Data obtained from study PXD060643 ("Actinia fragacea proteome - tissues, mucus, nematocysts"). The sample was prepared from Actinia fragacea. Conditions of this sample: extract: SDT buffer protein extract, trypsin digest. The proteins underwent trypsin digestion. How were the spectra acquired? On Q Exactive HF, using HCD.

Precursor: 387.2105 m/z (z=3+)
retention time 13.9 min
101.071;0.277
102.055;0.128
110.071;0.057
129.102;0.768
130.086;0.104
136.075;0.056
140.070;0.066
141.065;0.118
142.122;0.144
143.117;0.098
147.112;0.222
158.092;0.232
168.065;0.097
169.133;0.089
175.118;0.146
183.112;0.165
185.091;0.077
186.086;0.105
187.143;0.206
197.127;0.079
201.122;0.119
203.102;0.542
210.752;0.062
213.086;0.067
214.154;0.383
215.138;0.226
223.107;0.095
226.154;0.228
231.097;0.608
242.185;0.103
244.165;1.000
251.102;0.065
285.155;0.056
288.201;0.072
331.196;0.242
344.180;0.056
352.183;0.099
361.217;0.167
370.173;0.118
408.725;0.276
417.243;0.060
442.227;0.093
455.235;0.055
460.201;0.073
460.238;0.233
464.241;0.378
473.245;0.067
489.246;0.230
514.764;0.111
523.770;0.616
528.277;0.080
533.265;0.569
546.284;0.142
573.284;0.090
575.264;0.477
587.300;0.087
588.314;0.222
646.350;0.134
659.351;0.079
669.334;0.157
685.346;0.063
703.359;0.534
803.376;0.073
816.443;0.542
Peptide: ITELKDESPK
P(correct): 99%
Elemental formula: C50H86N12O19 | Monoisotopic mass: 1158.6132 Da | Error: -3.1 ppm | Share of listed intensity explained: 63% | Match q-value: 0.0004 | Source protein: Uncharacterized protein LOC116293536 (LOC116293536, A0A6P8HW66) | Location: 401-410 | Measured neutral mass: 1158.610 Da | Order not fixed by the main ion series: none
Ion assignments: {"immonium E": 102.055, "y1-H2O": 129.102, "y1-NH3": 130.086, "y1": 147.112, "int. SP": 185.091, "a2": 187.143, "b2-H2O": 197.127, "int. TE-CO": 203.102, "int. TE-H2O": 213.086, "b2": 215.138, "y2-H2O": 226.154, "int. TE": 231.097, "int. LK": 242.185, "y2": 244.165, "y3": 331.196, "b3": 344.180, "y6^2": 352.183, "y7^2": 408.725, "y4-H2O": 442.227, "int. KDES": 460.201, "y4": 460.238, "y8-H2O^2": 464.241, "y8^2": 473.245, "y9-H2O^2": 514.764, "y9^2": 523.770, "y5": 575.264, "y6-H2O": 685.346, "y6": 703.359, "y7": 816.443}